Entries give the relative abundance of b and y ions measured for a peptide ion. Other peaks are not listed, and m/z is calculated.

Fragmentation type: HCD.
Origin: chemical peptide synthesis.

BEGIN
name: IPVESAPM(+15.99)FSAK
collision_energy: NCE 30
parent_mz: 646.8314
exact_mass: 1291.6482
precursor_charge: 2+
# ProductMz|I %|assignment
147.11|5|y_1
211.14|26|b_2
218.15|4|y_2
305.18|5|y_3
310.21|7|b_3
348.67|1|y_6^2
439.26|8|b_4
452.25|6|y_4
526.29|3|b_5
541.76|2|y_10^2
590.29|100|y_11^2
597.32|4|b_6
599.29|1|y_5
696.34|42|y_6
767.38|13|y_7
841.41|2|b_8
854.41|36|y_8
983.45|69|y_9
1082.52|36|y_10
1179.57|10|y_11
END

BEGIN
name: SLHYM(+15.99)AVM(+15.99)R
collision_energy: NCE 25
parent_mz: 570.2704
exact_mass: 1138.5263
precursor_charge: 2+
# ProductMz|I %|assignment
175.12|3|y_1
201.12|2|b_2
322.15|1|y_2
338.18|27|b_3
401.68|1|y_6^2
421.22|1|y_3
470.21|100|y_7^2
492.26|4|y_4
501.25|5|b_4
526.75|3|y_8^2
639.30|10|y_5
648.28|2|b_5
719.32|1|b_6
802.36|27|y_6
818.39|3|b_7
939.42|6|y_7
965.42|1|b_8
END

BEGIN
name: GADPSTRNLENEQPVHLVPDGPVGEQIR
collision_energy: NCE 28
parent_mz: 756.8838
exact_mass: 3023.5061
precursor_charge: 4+
# ProductMz|I %|assignment
129.07|28|b_2
175.12|9|y_1
244.09|25|b_3
288.20|3|y_2
341.15|2|b_4
399.73|22|y_7^2
416.26|10|y_3
428.24|5|y_8^2
456.73|7|b_9^2
521.25|9|b_10^2
534.28|25|y_10^2
545.30|11|y_4
578.27|3|b_11^2
583.81|1|y_11^2
602.33|100|y_5
642.79|5|b_12^2
685.33|2|b_7
701.39|28|y_6
706.82|2|b_13^2
708.88|4|y_13^2
758.42|2|y_14^2
798.45|16|y_7
806.94|5|y_15^2
808.40|22|b_23^3
855.47|35|y_8
873.41|13|b_16^2
895.46|4|y_24^3
912.45|6|b_9
927.81|16|y_25^3
929.96|16|b_17^2
935.49|2|y_17^2
970.50|13|y_9
979.49|26|b_18^2
992.52|13|y_18^2
1041.50|9|b_10
1057.04|2|y_19^2
1067.55|60|y_10
1085.53|3|b_20^2
1114.04|14|b_21^2
1155.54|1|b_11
1166.62|9|y_11
1279.70|4|y_12
1284.58|3|b_12
1412.64|4|b_13
1416.76|2|y_13
1608.76|2|b_15
END

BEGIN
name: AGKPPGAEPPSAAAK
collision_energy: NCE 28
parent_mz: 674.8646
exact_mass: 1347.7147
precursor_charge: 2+
# ProductMz|I %|assignment
147.11|2|y_1
218.15|1|y_2
257.16|6|b_3
289.19|1|y_3
354.21|6|b_4
451.27|1|b_5
498.26|3|y_11^2
508.29|1|b_6
546.79|100|y_12^2
566.29|1|b_13^2
579.32|1|b_7
601.81|1|b_14^2
610.84|4|y_13^2
639.35|1|y_14^2
641.36|7|y_7
708.37|3|b_8
770.40|1|y_8
805.42|1|b_9
841.44|1|y_9
898.46|2|y_10
995.52|10|y_11
1060.54|1|b_12
1092.57|20|y_12
1131.58|1|b_13
1202.62|1|b_14
END

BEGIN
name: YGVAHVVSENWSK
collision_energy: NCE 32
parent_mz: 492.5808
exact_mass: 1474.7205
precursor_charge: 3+
# ProductMz|I %|assignment
147.11|18|y_1
221.09|17|b_2
234.14|26|y_2
264.63|11|b_5^2
314.17|6|b_6^2
320.16|4|b_3
391.20|2|b_4
420.22|14|y_3
528.26|25|b_5
534.27|20|y_4
543.27|47|y_9^2
578.79|25|y_10^2
627.32|10|b_6
628.33|15|y_11^2
656.84|100|y_12^2
663.31|9|y_5
665.31|1|b_12^2
726.39|3|b_7
750.34|55|y_6
849.41|72|y_7
948.48|39|y_8
1056.51|3|b_10
1085.54|6|y_9
1156.57|3|y_10
END

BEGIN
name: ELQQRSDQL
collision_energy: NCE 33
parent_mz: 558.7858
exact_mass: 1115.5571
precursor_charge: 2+
# ProductMz|I %|assignment
132.10|25|y_1
243.13|36|b_2
260.16|9|y_2
371.19|6|b_3
429.21|13|b_7^2
618.32|27|y_5
655.35|13|b_5
742.38|5|b_6
746.38|76|y_6
857.41|84|b_7
874.44|100|y_7
985.47|19|b_8
END

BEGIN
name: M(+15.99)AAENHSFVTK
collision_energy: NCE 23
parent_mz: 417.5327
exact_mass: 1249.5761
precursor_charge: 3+
# ProductMz|I %|assignment
147.11|17|y_1
174.12|1|y_3^2
219.08|17|b_2
248.16|20|y_2
290.12|3|b_3
291.17|1|y_5^2
335.63|7|b_6^2
347.23|16|y_3
359.70|10|y_6^2
379.15|5|b_7^2
416.72|32|y_7^2
419.16|2|b_4
452.68|4|b_8^2
481.24|22|y_8^2
494.30|15|y_4
502.22|4|b_9^2
516.76|100|y_9^2
533.20|2|b_5
552.28|60|y_10^2
581.33|28|y_5
718.39|3|y_6
832.43|2|y_7
904.36|1|b_8
961.47|1|y_8
1003.43|1|b_9
END

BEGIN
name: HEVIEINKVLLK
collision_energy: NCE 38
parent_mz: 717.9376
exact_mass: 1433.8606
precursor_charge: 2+
# ProductMz|I %|assignment
147.11|36|y_1
260.20|21|y_2
267.11|100|b_2
366.18|36|b_3
373.28|15|y_3
472.35|9|y_4
479.26|16|b_4
531.80|9|b_9^2
600.44|5|y_5
608.30|29|b_5
721.39|19|b_6
827.57|4|y_7
835.43|12|b_7
956.61|7|y_8
963.53|6|b_8
1062.59|6|b_9
1069.70|9|y_9
1168.77|10|y_10
1297.81|5|y_11
END

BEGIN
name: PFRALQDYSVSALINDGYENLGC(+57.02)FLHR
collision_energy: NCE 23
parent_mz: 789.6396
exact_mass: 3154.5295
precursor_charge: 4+
# ProductMz|I %|assignment
175.12|8|y_1
245.13|2|b_2
312.18|8|y_2
357.21|8|b_6^2
401.23|5|b_3
414.72|36|b_7^2
496.25|31|b_8^2
508.76|2|y_8^2
539.77|53|b_9^2
569.94|5|y_14^3
572.33|3|y_4
573.28|2|y_9^2
585.35|4|b_5
589.30|31|b_10^2
607.63|9|y_15^3
632.82|39|b_11^2
660.32|28|y_17^3
668.34|40|b_12^2
683.32|24|y_11^2
693.34|7|y_18^3
713.41|9|b_6
722.35|10|y_19^3
724.88|43|b_13^2
732.36|3|y_5
740.84|15|y_12^2
781.42|53|b_14^2
797.86|77|y_13^2
828.44|19|b_7
854.40|100|y_14^2
895.96|3|b_16^2
910.94|64|y_15^2
946.46|46|y_16^2
989.98|95|y_17^2
991.50|43|b_8
1016.51|4|y_8
1039.51|19|y_18^2
1078.53|17|b_9
1083.03|15|y_19^2
1145.55|3|y_9
1177.60|12|b_10
1335.67|4|b_12
END

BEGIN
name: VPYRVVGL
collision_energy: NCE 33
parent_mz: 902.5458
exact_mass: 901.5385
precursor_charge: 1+
# ProductMz|I %|assignment
197.13|22|b_2
360.19|15|b_3
516.29|100|b_4
543.36|22|y_5
615.36|17|b_5
706.42|16|y_6
771.45|24|b_7
803.48|16|y_7
END

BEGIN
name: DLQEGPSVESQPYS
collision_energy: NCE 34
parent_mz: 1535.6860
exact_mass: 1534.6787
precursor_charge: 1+
# ProductMz|I %|assignment
229.12|45|b_2
269.11|33|y_2
357.18|50|b_3
366.17|100|y_3
486.22|51|b_4
494.22|26|y_4
543.24|48|b_5
581.26|69|y_5
640.29|17|b_6
710.30|47|y_6
727.33|33|b_7
826.39|26|b_8
955.44|16|b_9
993.45|11|y_9
1042.47|12|b_10
END

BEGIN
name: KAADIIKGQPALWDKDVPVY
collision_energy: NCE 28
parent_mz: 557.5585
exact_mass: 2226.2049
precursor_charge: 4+
# ProductMz|I %|assignment
182.08|100|y_1
281.15|3|y_2
365.22|2|b_11^3
378.20|5|y_3
463.28|12|b_9^2
499.29|4|b_5
547.32|11|b_11^2
584.32|10|b_16^3
603.86|11|b_12^2
612.37|6|b_6
617.34|48|b_17^3
649.69|33|b_18^3
682.72|23|b_19^3
696.90|4|b_13^2
740.47|1|b_7
754.42|6|b_14^2
818.46|4|b_15^2
835.42|2|y_7
875.98|3|b_16^2
925.51|11|b_17^2
1021.50|2|y_8
END

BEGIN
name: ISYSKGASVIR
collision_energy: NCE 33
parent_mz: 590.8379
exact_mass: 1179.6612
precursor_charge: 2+
# ProductMz|I %|assignment
175.12|13|y_1
201.12|16|b_2
288.20|3|y_2
364.19|3|b_3
365.73|15|y_7^2
387.27|2|y_3
409.25|24|y_8^2
451.22|5|b_4
474.30|9|y_4
490.78|40|y_9^2
534.30|76|y_10^2
545.34|11|y_5
579.31|2|b_5
602.36|100|y_6
636.34|2|b_6
707.37|1|b_7
730.46|30|y_7
794.40|1|b_8
817.49|50|y_8
893.47|1|b_9
980.55|21|y_9
1006.56|1|b_10
1067.58|13|y_10
END